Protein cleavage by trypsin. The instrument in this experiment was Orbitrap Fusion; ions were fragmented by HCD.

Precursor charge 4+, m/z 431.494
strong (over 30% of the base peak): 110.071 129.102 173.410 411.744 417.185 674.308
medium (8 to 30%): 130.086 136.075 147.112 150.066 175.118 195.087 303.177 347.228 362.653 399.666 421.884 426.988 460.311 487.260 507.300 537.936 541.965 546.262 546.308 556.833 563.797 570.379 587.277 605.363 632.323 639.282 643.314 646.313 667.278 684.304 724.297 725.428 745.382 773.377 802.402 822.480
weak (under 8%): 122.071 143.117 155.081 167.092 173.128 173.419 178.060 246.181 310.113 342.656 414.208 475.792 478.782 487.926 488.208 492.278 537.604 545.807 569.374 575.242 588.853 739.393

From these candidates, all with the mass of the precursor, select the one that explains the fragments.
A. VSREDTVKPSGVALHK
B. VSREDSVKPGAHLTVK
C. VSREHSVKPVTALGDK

Option B, VSREDSVKPGAHLTVK. Matched fragment ions of the b and y series: 3 for A, 16 for B and 2 for C.

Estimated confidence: 99%
Peaks accounted for: {"immonium H": 110.071, "y1-H2O": 129.102, "y1-NH3": 130.086, "y1": 147.112, "y2": 246.181, "y3": 347.228, "y8++": 411.744, "b12+++": 421.884, "parent-H2O++++": 426.988, "y4": 460.311, "y9++": 475.792, "int(SRED)": 488.208, "y15+++": 541.965, "b11++": 563.797, "b5": 587.277, "b12++": 632.323, "a6": 646.313, "b6": 674.308, "y7": 725.428, "b14++": 739.393, "a7": 745.382, "b7": 773.377, "y8": 822.480}